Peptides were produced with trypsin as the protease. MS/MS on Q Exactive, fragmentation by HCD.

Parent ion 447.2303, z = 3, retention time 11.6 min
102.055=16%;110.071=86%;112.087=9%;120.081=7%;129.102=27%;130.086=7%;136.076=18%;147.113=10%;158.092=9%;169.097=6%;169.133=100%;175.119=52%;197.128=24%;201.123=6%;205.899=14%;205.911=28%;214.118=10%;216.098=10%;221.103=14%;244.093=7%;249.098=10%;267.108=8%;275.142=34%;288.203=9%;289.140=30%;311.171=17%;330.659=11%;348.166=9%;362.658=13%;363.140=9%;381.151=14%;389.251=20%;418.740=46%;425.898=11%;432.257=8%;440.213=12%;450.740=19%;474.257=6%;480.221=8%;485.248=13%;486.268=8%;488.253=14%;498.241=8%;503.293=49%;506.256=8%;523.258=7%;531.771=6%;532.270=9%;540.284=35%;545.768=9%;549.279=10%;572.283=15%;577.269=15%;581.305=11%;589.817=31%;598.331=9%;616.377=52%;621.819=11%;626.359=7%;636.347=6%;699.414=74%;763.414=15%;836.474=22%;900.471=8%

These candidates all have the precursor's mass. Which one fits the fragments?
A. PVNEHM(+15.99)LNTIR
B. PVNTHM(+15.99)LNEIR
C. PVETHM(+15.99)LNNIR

A (PVNEHM(+15.99)LNTIR). Matched ions (b and y): 16 for A, 8 for B and 5 for C.

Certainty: confident
Peak assignments:
102.055	E immonium
110.071	H immonium
112.087	R-NH3 immonium
158.092	y1-NH3
169.133	a2
175.119	y1
197.128	b2
214.118	int. VN
216.098	int. NT
244.093	int. NE
249.098	int. EH-H2O
267.108	int. EH
288.203	y2
289.140	b5^2
311.171	b3
362.658	b6^2
363.140	int. NEH-H2O
381.151	int. NEH
389.251	y3
418.740	y7-CH4SO^2
425.898	p-CH4SO^3
440.213	b4
450.740	y7^2
480.221	int. VNEH
486.268	y4-NH3
503.293	y4
506.256	y8-H2O^2
540.284	y9-CH4SO^2
549.279	a5
572.283	y9^2
577.269	b5
589.817	y10-CH4SO^2
616.377	y5
621.819	y10^2
699.414	y6-CH4SO
763.414	y6
836.474	y7-CH4SO
900.471	y7